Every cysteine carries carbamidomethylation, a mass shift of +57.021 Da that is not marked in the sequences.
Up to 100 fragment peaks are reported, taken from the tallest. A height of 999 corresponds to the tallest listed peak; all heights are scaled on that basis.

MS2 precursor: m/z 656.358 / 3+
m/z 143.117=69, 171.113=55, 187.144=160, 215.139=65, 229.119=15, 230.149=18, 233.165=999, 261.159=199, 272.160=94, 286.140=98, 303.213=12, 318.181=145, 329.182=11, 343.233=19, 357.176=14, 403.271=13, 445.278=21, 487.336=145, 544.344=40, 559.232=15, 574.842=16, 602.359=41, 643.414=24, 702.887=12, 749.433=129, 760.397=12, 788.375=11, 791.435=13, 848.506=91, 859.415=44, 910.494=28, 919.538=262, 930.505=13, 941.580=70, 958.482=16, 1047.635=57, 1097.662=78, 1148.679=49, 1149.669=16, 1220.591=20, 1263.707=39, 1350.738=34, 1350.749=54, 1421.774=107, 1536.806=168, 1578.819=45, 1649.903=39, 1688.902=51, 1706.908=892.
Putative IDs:
1. FIGLDASDTKAVFDALRK (confidence 99%)
Formula: C89H143N23O27
Calculated monoisotopic mass: 1966.0524 Da
Bonds covered: 15 of 17
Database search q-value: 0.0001
Source protein: Enolase (eno, A0A060HIS3)
Position in protein: 71-88
Organism: Nitrososphaera viennensis
Neutral mass: 1966.052 Da
Fragment ions: {"int(IG-CO)": 143.117, "int(IG)": 171.113, "int(LD)": 229.119, "int(TK)": 230.149, "a2": 233.165, "b2": 261.159, "int(GLD)": 286.140, "y2": 303.213, "b3": 318.181, "int(GLDA)": 357.176, "y4": 487.336, "y10 2+": 574.842, "y5": 602.359, "y13-NH3 2+": 702.887, "y6": 749.433, "y14-NH3 2+": 760.397, "y7": 848.506, "y17 2+": 910.494, "y8": 919.538, "y9": 1047.635, "y10": 1148.679, "y11": 1263.707, "y12": 1350.738, "y13": 1421.774, "y14": 1536.806, "y15": 1649.903, "y16-H2O": 1688.902, "y16": 1706.908}

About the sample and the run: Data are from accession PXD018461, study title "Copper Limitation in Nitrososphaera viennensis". This sample is of Nitrososphaera viennensis EN76 origin. Sample conditions: strain: EN76; material: cells; treatment: copper limitation (TETA chelator); time: 13 days; extract: TRIzol protein extract. Protease: trypsin. The spectra were recorded on Q Exactive Plus. These are deconvoluted peaks, so an ion of higher charge, the precursor included, can appear at its 1+ m/z.